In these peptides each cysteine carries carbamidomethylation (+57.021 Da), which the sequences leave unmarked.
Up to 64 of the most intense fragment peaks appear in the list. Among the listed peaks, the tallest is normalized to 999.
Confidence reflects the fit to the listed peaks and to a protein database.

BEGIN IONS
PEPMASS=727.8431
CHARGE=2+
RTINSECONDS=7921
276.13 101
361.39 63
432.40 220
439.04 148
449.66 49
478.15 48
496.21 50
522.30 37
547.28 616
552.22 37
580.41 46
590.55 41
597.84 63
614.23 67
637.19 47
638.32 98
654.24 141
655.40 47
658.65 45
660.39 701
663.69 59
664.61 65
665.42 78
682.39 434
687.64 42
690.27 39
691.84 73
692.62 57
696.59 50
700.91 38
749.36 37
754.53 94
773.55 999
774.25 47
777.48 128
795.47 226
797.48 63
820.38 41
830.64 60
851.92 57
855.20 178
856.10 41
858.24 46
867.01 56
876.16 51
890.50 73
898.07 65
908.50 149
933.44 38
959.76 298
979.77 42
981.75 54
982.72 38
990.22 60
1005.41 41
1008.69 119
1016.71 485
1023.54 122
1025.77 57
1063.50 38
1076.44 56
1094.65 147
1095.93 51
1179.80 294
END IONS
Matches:
#1 CDYGWLLDASVR (99%)
PTMs: only the fixed ones
Molecular formula: C64H95N17O20S
Explained intensity: 66%
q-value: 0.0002
Measured neutral mass: 1453.672 Da
Residues the ladder does not order: C1-D2, S10-R12
Assigned peaks: 276.13 -> b_2, 361.39 -> y_3, 432.40 -> y_4, 496.21 -> b_4, 547.28 -> y_5, 590.55 -> y_10^2, 654.24 -> a_5, 660.39 -> y_6, 682.39 -> b_5, 773.55 -> y_7, 777.48 -> b_6-H2O, 795.47 -> b_6, 890.50 -> b_7-H2O, 908.50 -> b_7, 959.76 -> y_8, 1016.71 -> y_9, 1023.54 -> b_8, 1094.65 -> b_9, 1179.80 -> y_10

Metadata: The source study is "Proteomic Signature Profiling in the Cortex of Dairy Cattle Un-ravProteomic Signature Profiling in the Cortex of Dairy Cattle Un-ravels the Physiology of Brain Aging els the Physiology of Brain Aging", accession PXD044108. The origin of the sample is Bos taurus. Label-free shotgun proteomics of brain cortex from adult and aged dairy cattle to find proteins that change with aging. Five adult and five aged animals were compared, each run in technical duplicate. Experimental condition: material: brain cortex; health: healthy; treatment: adult (7-12 years). Proteins were subjected to digestion with trypsin. Precursors were fragmented using CID; instrument: LTQ Orbitrap. Expect fragment mass errors of up to 0.5 m/z.